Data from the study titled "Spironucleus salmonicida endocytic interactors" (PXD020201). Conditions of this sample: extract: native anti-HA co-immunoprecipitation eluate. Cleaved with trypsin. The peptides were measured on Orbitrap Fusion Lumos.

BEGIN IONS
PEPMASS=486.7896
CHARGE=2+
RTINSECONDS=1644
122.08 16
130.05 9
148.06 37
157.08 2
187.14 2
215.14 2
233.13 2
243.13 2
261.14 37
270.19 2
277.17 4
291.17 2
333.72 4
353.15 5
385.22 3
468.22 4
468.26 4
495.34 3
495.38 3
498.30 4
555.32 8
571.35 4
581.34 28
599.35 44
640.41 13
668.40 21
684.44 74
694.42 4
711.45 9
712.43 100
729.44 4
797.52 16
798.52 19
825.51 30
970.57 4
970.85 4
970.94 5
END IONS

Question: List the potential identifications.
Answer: IRDLTILE
Estimated probability: 99%
Competing matches: none close

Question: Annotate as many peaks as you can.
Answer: {"y1 +E": 148.06, "y2 +L": 261.14, "b2 +IR": 270.19, "b3 +D": 385.22, "b4 +L": 498.30, "b5 +T": 599.35, "b6 +I": 712.43, "b7 +L": 825.51, "y1-H2O": 130.05, "y2-H2O": 243.13, "b5-H2O": 581.34, "b5-H2O^2": 291.17, "b6-H2O": 694.42, "a5": 571.35, "a6": 684.44, "a7": 797.52, "internal LT-CO": 187.14, "internal LT": 215.14}

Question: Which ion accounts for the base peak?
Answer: The ion b6 gives the peak at m/z 712.43; it corresponds to the first 6 residues (IRDLTI), charge 1+.

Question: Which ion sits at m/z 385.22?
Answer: The peak at m/z 385.22 belongs to b3, i.e. the first 3 residues (IRD), charge 1+.

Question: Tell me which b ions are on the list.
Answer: b2, b3, b4, b5, b6 and b7.